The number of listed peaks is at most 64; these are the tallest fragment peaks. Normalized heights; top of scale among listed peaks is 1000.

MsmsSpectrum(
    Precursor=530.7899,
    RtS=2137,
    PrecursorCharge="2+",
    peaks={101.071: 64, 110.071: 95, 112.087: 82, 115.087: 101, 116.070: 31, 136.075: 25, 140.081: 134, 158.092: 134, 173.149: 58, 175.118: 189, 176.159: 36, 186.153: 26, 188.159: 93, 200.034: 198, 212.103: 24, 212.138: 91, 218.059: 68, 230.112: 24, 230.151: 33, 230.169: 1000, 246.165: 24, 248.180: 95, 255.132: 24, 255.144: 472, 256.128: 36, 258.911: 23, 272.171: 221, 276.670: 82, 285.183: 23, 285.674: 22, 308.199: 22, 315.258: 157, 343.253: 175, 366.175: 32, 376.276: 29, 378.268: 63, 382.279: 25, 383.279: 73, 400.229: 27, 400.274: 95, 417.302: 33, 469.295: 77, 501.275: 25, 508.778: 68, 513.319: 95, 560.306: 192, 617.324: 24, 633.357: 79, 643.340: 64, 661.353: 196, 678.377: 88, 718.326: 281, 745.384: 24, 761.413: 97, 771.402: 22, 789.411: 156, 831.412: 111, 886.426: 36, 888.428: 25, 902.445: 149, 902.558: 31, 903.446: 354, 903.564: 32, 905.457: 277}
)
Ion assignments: 175.118 is y1 | 272.171 is y2 | 400.229 is y3 | 501.275 is y4 | 718.326 is y6 | 343.253 is b1 | 400.274 is b2 | 560.306 is b3 | 661.353 is b4 | 789.411 is b5 | 158.092 is y1-NH3 | 255.144 is y2-NH3 | 643.340 is b4-H2O | 771.402 is b5-H2O | 315.258 is a1 | 633.357 is a4 | 761.413 is a5 | 101.071 is imm(Q) | 112.087 is imm(R-NH3) | 230.169 is tag ion
Rank 1: [+229.1629]-IGC[+57.0215]TQPR
Assignment confidence: 99%
Not ruled out: n/a
Chemical formula: C41[13C]4H78N13[15N]O13S | Precursor error: -4.3 ppm | Intensity explained: 55% | Cleavages seen: 6 of 6 | Observed mass: 1059.565 Da | Residues whose order the peaks leave open: none

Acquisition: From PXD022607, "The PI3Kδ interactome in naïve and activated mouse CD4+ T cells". Organism(s): Mus musculus. Conditions of this sample: material: CD4+ T cell blasts; extract: streptavidin affinity purification; mixed: p110δ-AviTag vs control pull-down, unstimulated vs TCR-stimulated. Enzyme: trypsin. The mass spectrometer used was Q Exactive Plus, with HCD as the fragmentation method.